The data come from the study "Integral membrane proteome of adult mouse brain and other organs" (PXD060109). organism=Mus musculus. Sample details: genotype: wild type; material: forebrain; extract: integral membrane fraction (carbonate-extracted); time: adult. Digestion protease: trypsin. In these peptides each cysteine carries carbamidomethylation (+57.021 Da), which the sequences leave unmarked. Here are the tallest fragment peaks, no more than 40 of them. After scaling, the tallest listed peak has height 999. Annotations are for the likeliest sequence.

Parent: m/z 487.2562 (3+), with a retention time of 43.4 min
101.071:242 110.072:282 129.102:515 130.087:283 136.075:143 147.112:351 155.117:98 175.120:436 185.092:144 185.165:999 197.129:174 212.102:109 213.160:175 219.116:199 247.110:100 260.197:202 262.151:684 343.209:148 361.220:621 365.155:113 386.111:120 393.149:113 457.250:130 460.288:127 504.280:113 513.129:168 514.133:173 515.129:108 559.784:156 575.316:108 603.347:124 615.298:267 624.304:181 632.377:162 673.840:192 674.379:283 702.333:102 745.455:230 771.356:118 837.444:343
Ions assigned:
147.112 → y1 +K
260.197 → y2 +I
603.347 → y5 +SQQ
674.379 → y6 +A
837.444 → y7 +Y
559.784 → y10^2 +SGH
624.304 → y11^2 +E
673.840 → y12^2 +V
213.160 → b2 +LV
129.102 → y1-H2O
130.087 → y1-NH3
615.298 → y11-H2O^2
185.165 → a2
101.071 → imm Q
110.072 → imm H
136.075 → imm Y
Assignment: LVESGHYASQQIK
Confidence: 99%
Modifications: none
Precursor mass error: +0.1 ppm
Matched intensity: 51%
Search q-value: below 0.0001
Protein match: Triple functional domain protein (Trio, Q0KL02)
Neutral mass: 1458.747 Da
Stretches of unproven order: S4-H6, S9-Q11